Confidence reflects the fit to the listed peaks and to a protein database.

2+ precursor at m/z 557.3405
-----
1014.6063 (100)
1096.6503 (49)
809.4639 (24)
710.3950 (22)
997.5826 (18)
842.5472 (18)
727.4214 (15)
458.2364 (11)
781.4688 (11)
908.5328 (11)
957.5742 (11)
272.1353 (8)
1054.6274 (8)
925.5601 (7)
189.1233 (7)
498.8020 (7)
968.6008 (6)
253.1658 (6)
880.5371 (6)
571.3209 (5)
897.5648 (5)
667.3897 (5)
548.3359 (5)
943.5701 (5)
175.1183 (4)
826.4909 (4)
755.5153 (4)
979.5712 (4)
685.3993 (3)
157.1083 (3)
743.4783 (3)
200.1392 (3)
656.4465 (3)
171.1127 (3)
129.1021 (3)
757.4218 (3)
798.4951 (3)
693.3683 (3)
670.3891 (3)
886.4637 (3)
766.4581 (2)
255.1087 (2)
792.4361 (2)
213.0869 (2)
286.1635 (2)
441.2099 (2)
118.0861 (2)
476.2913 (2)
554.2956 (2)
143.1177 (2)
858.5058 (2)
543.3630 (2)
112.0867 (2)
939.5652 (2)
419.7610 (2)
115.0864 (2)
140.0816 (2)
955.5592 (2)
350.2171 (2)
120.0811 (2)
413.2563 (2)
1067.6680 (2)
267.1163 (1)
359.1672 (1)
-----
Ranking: {"RDSVIRVVAV": "high"}
Modifications: none; Elemental formula: C48H88N16O14; Theoretical neutral mass: 1112.6666 Da; Share of listed intensity explained: 42%; Cleavages seen: 9 of 9; Neutral mass: 1112.666 Da
Annotated peaks:
mz,ion
118.0861,y1+
189.1233,y2+
543.3630,y5+
656.4465,y6+
755.5153,y7+
842.5472,y8+
957.5742,y9+
272.1353,b2+
359.1672,b3+
458.2364,b4+
571.3209,b5+
286.1635,b5++
727.4214,b6+
826.4909,b7+
925.5601,b8+
498.8020,b9++
171.1127,y2-H2O+
939.5652,y9-H2O+
255.1087,b2-NH3+
441.2099,b4-NH3+
554.2956,b5-NH3+
710.3950,b6-NH3+
809.4639,b7-NH3+
908.5328,b8-NH3+
979.5712,b9-NH3+
798.4951,a7+
897.5648,a8+
548.3359,precursor-H2O++
112.0867,R-NH3 immonium

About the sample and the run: Origin (species): Caenorhabditis elegans. Sample details: strain: syp-4::ha(ie29); gfp::cosa-1(meIs8); genotype: HA-tagged SYP-4, GFP-tagged COSA-1; material: meiotic nuclei from germline; time: young adult (48 hours after L1); medium: peptone-enriched nematode growth medium with E. coli OP50; treatment: bait: anti-HA antibody (SYP-4::HA); extract: anti-HA immunoprecipitation, in-gel digestion. Peptides were generated by digestion with chymotrypsin.